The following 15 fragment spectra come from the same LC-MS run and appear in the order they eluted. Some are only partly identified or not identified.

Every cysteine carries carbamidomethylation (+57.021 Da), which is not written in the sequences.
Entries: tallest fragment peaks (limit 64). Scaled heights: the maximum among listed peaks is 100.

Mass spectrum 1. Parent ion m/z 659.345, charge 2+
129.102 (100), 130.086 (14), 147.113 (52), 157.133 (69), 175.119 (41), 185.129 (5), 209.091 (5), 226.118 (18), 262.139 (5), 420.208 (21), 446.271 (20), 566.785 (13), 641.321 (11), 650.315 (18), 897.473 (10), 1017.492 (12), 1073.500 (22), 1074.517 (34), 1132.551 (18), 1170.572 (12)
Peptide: AINELRAETGDK with an M+1 precursor, probability 90%
Explained intensity: 64%
Identified fragments:
129.102: y1-H2O
130.086: y1-NH3
147.113: y1
157.133: a2
185.129: b2
262.139: y2
420.208: y4
566.785: y10++
897.473: b8
1132.551: y10
1170.572: b11

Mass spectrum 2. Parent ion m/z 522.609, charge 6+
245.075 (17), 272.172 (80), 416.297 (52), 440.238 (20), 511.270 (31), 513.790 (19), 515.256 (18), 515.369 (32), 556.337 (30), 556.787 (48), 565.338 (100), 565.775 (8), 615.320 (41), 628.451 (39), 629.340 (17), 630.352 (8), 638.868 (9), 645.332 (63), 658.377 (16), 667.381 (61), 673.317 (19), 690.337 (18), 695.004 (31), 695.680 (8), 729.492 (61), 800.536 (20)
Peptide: ETIENAKIDTVM[Oxidation]SNSFGFGGTNATLVLKR with an M+1 precursor, probability 80%
Identified fragments:
416.297: y3
515.369: y4
556.337: y11-H2O++
565.338: y11++
628.451: y5
630.352: y12-NH3++
638.868: y12++
658.377: y13-H2O++
667.381: y13++
729.492: y6
800.536: y7

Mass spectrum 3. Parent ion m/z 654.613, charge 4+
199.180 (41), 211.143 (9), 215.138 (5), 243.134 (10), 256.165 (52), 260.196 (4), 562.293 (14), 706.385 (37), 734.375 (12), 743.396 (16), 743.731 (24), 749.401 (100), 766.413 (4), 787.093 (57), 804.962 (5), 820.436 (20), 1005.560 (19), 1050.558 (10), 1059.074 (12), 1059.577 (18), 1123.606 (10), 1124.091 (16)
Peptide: AALIEADDSLRIELVGKDGSTTVLK with an M+1 precursor, probability 80%; or AALIEGDDSLRIELVAKDGSTTVLK with an M+1 precursor, probability 5%
Identified fragments, taking the likeliest candidate:
215.138: int. IE-CO
243.134: int. IE
256.165: b3
260.196: y2
706.385: y20+++
749.401: y21+++
787.093: y22+++
820.436: y8
1005.560: y10
1050.558: y20-NH3++
1059.074: y20++
1059.577: y20++ 13C
1123.606: y21++

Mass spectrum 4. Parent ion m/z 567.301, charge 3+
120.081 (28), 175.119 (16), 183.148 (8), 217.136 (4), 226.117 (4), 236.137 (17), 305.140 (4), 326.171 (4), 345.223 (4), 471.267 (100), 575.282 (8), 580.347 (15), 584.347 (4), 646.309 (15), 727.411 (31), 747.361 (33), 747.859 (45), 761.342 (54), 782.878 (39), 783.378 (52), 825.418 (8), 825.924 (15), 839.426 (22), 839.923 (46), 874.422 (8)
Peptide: LPQAAVFPLDADDVAR with an M+2 precursor, probability 99%
Explained intensity: 33%
Identified fragments:
120.081: imm(F)
175.119: y1
183.148: a2
326.171: int. PLD
345.223: y3
575.282: y5
580.347: b6
646.309: y6
727.411: b7
761.342: y7
874.422: y8

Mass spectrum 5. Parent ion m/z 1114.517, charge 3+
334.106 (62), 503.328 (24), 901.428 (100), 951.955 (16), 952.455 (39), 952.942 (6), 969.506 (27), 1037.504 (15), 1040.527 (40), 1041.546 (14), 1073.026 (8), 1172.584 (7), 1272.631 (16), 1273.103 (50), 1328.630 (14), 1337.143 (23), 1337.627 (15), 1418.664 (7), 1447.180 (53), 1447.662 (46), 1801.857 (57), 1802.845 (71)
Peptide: MSDLGYQSNAQAGLTPCYNDLASYTDSLRK with an M+2 precursor, probability 90%
Explained intensity: 62%
Identified fragments:
334.106: b3
503.328: y4
952.455: y16++
969.506: y8
1037.504: y18++
1040.527: y9
1073.026: y19++
1172.584: y21++
1273.103: y23++
1328.630: y24-NH3++
1337.143: y24++
1418.664: y25++
1447.180: y26++
1802.845: y15

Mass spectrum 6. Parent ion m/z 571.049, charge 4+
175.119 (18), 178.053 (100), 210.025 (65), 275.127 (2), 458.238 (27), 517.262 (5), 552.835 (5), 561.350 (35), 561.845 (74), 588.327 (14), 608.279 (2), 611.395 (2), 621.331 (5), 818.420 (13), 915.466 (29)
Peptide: HHTLVPGGYAFLAPGAEWSLR with an M+2 precursor, probability 90%
Explained intensity: 27%
Identified fragments:
175.119: y1
275.127: b2
458.238: y8++
517.262: b10++
588.327: b5
818.420: y7
915.466: y8

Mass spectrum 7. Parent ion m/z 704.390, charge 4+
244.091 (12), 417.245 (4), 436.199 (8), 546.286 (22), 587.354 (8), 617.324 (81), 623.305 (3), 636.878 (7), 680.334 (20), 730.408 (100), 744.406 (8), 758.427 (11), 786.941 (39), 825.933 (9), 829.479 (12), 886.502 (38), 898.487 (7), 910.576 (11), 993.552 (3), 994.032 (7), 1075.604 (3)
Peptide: SIGHDLKPVLIVAGN[Deamidated]GLNEGVIAELER, probability 75%
Identified fragments:
244.091: int. NE
417.245: y3
546.286: y4
587.354: b11++
617.324: y5
623.305: b6
636.878: b12++
730.408: y6
758.427: b15++
786.941: b16++
829.479: y7
886.502: y8
993.552: b20++

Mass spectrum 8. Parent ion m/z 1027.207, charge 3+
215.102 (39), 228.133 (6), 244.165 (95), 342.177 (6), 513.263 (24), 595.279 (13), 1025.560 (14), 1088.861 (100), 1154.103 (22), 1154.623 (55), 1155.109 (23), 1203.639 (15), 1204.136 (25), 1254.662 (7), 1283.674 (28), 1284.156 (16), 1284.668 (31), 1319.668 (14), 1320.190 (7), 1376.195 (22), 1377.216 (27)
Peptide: DVINACVAWYVRPPKPIPAWVVMGDPK with an M+1 precursor, probability 60%
Identified fragments:
215.102: b2
228.133: int. IN
244.165: y2
513.263: b5
1025.560: y18++
1154.103: y20++
1203.639: y21++
1204.136: y21++ 13C
1283.674: y22++
1376.195: y24++

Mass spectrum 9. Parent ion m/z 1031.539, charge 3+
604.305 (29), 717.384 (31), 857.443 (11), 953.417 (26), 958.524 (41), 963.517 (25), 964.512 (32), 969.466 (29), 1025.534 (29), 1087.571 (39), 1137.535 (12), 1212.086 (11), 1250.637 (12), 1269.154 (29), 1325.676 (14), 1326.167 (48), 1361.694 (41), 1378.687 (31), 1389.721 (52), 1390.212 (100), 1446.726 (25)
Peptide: SLLGALDMTLRLDKADYQEQLITEQAR with an M+1 precursor, probability 70%
Identified fragments:
604.305: y5
717.384: y6
958.524: y8
1025.534: prec-NH3+++
1087.571: y9
1269.154: y21++
1325.676: y22++
1326.167: y22++ 13C
1361.694: y11-NH3
1378.687: y11
1389.721: y24++
1390.212: y24++ 13C

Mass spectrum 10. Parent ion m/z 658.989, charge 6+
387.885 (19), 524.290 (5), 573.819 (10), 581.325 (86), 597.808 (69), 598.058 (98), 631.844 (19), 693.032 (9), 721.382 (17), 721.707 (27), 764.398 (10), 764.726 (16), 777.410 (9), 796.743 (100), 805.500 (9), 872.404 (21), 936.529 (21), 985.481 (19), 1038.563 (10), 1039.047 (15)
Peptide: NHFQSLQQHWDANEMDKISEFVTPQMLEFLKR with an M+2 precursor, probability 50%
Identified fragments:
387.885: y9+++
524.290: y8-NH3++
581.325: y9++
631.844: y10++
805.500: y6
936.529: y7

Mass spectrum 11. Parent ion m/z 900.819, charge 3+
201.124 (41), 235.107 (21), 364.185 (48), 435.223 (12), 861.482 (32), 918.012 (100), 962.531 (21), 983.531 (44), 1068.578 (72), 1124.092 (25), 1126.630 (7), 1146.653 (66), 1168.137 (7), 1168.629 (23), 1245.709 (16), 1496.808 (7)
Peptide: SIYAQGLMPAAVNHVALTPLSFIER with an M+2 precursor, probability 90%
Explained intensity: 99%
Identified fragments:
201.124: b2
235.107: int. YA
364.185: b3
435.223: b4
861.482: y7
918.012: y17++
962.531: y8
983.531: y18++
1068.578: y20++
1124.092: y21-NH3++
1146.653: y10
1168.137: y22++
1168.629: y22++ 13C
1245.709: y11
1496.808: y13

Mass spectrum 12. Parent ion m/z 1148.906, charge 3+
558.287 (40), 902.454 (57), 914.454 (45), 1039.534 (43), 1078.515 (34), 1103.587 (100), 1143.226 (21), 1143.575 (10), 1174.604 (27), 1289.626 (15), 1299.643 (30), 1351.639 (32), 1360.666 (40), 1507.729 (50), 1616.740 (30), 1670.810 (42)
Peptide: LVSSEVKTAVEQEMNKYFADFLLENPNEAK with an M+1 precursor, probability 30%; or LVSSEVKTAVEQEMN[Deamidated]KYFADFLLENPNEAK, probability 20%; or LVSSEVKTAVEQ[Deamidated]EMNKYFADFLLENPNEAK, probability 10%
Identified fragments, taking the likeliest candidate:
558.287: y5
914.454: y8
1078.515: y18-NH3++
1174.604: y10
1289.626: y11
1360.666: y12
1507.729: y13
1670.810: y14

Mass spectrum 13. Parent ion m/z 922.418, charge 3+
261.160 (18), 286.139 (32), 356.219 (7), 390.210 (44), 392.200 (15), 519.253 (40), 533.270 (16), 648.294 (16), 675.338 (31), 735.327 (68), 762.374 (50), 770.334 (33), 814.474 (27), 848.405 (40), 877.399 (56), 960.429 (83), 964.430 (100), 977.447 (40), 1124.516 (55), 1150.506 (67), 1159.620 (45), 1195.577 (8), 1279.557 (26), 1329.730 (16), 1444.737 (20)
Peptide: LFMM[Oxidation]FASPPDMSLEWSDSGVEGASR with an M+2 precursor, probability 75%; or LFM[Oxidation]MFASPPDMSLEWSDSGVEGASR with an M+2 precursor, probability 10%; or LFMMFASPPDM[Oxidation]SLEWSDSGVEGASR with an M+2 precursor, probability 5%
Identified fragments, taking the likeliest candidate:
261.160: b2
286.139: int. GVE
390.210: y4
392.200: b3
519.253: y5
675.338: y7
762.374: y8
877.399: y9
960.429: y18++
964.430: y10
1150.506: y11
1279.557: y12

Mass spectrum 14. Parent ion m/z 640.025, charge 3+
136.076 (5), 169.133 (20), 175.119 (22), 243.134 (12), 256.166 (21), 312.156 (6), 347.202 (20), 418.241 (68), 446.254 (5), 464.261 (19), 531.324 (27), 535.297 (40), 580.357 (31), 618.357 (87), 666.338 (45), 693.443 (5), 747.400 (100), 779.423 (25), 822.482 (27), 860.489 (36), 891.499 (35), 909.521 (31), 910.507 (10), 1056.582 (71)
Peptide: RPNLVLESFLESLAATR with an M+2 precursor, probability 99%
Explained intensity: 80%
Identified fragments:
175.119: y1
243.134: int. LE
256.166: int. LAA
347.202: y3
418.241: y4
446.254: b8-H2O++
464.261: b4-NH3
531.324: y5
580.357: b5
618.357: y6
693.443: b6
747.400: y7
822.482: b7
860.489: y8
891.499: b8-H2O
909.521: b8
1056.582: b9

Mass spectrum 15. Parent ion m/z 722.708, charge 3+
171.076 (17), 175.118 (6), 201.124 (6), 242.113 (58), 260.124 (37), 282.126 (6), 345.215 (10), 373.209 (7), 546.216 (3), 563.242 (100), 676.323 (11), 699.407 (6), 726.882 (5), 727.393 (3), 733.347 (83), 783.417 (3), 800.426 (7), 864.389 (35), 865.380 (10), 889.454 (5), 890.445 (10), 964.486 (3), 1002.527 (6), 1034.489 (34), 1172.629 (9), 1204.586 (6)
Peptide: STALP[Oxidation]SLGFAGIGLMGLPMCR with an M+1 precursor, probability 55%; or STALPSLGFAGIGLM[Oxidation]GLPMCR with an M+1 precursor, probability 35%
Identified fragments, taking the likeliest candidate:
171.076: b2-H2O
175.118: y1
201.124: int. SL
242.113: b3-H2O
260.124: b3
282.126: y4++
345.215: a4
373.209: b4
546.216: y4-NH3
563.242: y4
676.323: y5
733.347: y6
864.389: y7
890.445: b9
1034.489: y9
1204.586: y11

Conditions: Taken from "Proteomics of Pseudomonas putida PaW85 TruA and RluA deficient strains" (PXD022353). Species: Pseudomonas putida KT2440. The sample: strain: PaW85 (KT2440 isogenic); material: whole cells; genotype: truA deletion; medium: M9 glucose + casamino acids; time: mid-log phase. Proteins were subjected to digestion with trypsin. Recorded on LTQ Orbitrap XL.